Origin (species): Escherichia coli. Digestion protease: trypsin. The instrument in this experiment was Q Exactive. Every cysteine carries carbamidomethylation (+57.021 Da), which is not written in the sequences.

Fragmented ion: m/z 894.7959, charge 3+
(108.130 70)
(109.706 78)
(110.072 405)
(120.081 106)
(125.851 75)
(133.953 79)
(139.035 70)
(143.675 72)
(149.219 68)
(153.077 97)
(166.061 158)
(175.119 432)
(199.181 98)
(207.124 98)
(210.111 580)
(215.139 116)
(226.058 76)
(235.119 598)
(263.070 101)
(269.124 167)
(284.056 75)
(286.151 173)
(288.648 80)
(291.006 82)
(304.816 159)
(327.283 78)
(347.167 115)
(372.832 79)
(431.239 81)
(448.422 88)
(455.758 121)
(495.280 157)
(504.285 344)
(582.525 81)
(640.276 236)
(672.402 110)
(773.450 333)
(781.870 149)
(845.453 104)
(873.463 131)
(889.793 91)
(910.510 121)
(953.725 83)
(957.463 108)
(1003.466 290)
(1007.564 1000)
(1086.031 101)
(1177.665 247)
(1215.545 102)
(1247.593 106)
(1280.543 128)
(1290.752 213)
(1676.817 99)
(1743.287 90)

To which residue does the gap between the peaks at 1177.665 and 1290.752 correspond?
A residue mass of 113.084, that of leucine or isoleucine (L/I), matches the observed gap of 113.087.

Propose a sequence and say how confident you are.
ERPGVMFADM[Oxidation]ELIGIPHTIVLGDR
ID confidence: good

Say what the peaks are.
- immonium H, 110.072
- immonium F, 120.081
- y1, 175.119
- internal PH-CO, 207.124
- internal TI, 215.139
- internal PH, 235.119
- internal DM[Oxidation], 263.070
- b2-NH3, 269.124
- b2, 286.151
- y3, 347.167
- y8++, 455.758
- y9-H2O++, 495.280
- y9++, 504.285
- b11++, 640.276
- y6, 672.402
- y7, 773.450
- b14++, 781.870
- prec-CH4SO+++, 873.463
- y8, 910.510
- b9, 1003.466
- y9, 1007.564
- y11, 1177.665
- b11-CH4SO, 1215.545
- y12, 1290.752

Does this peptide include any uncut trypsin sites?
None were missed.

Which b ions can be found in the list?
b2, b9, b11 and b14.